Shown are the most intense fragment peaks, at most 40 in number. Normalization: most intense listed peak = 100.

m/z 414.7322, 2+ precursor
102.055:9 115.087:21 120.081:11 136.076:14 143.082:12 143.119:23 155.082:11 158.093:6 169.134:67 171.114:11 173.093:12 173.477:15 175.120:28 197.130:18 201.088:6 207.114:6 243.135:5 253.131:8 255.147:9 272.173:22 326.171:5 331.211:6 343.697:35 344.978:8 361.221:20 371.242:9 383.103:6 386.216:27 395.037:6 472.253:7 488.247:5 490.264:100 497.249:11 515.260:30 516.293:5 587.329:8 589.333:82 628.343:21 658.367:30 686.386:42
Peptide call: AAPVESVR
Certainty: near certain
Alternative assignments: n/a
Error: -0.3 ppm
Intensity explained: 58%
Protein: Heterodisulfide reductase, iron-sulfur-binding subunit, putative (DVU_0849, Q72DT0)
Residues: 140-147
Species: Nitratidesulfovibrio vulgaris
Termini: one end was not made by the enzyme
Peak annotations:
490.264: y4
589.333: y5
169.134: internal-PV-CO
686.386: y6
343.697: y6²⁺
175.120: y1
115.087: a2
361.221: y3
197.130: internal-PV
143.082: b2
102.055: Imm-E
472.253: y4-H2O
158.093: y1-NH3
326.171: internal-PVE

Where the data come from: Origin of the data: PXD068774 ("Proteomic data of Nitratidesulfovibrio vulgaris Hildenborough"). Sample source (organism): Nitratidesulfovibrio vulgaris str. Hildenborough. enzyme=trypsin. Fragmentation: HCD; instrument: Orbitrap Fusion.